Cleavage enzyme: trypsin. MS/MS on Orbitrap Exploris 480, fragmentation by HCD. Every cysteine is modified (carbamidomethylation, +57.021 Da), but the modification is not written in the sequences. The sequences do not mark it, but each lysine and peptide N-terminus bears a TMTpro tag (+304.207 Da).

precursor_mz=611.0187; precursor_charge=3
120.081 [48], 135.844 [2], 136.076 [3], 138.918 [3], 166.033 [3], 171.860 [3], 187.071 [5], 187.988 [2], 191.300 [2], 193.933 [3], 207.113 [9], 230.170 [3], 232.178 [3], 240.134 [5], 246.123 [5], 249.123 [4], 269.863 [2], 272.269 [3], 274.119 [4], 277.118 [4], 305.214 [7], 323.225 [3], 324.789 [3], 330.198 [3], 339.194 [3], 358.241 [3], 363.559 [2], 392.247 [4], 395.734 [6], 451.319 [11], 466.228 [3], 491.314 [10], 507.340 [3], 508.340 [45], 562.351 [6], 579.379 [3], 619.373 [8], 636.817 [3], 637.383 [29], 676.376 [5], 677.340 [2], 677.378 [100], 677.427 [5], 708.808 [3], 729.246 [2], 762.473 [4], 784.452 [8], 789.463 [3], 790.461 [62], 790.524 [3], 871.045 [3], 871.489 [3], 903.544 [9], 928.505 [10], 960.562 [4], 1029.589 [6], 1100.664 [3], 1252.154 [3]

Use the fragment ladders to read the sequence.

With m/z 611.0187 and charge 3+, the precursor has a neutral mass of 1830.034 Da.

Stepping through the y ions from the C-terminus, beginning from water plus a proton (19.018):
y1 451.319: +432.301 = K(+304.21)
y2 508.340: +57.021 = G
y3 637.383: +129.043 = E
y4 784.452: +147.069 = F
y5 871.489: +87.037 = S
y6 928.505: +57.016 = G
Step from the final y ion to the whole peptide (MH+): 902.54 = an unread stretch

Start at 1.007 (a proton) and follow the b series from the N-terminus:
b1 392.247: +391.240 = S with the terminal +304.21
b2 491.314: +99.067 = V
b3 562.351: +71.037 = A
b4 677.378: +115.027 = D
b5 790.461: +113.083 = L/I
b6 903.544: +113.083 = L/I
b7 960.562: +57.018 = G

The matching peptide is SVADLLGSFEGK; 1830.038 Da is its calculated mass. The masses do not tell L from I, so that choice is not read from the ladders.

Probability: 0.99
Explained peaks: 451.319 (y1), 508.340 (y2), 637.383 (y3), 784.452 (y4), 871.489 (y5), 928.505 (y6), 392.247 (b1), 491.314 (b2), 562.351 (b3), 677.378 (b4), 790.461 (b5), 903.544 (b6), 960.562 (b7), 619.373 (y3-H2O), 1029.589 (b8-H2O), 187.071 (internal-AD), 249.123 (internal-FE-CO), 277.118 (internal-FE), 120.081 (Imm-F), 305.214 (whole tag)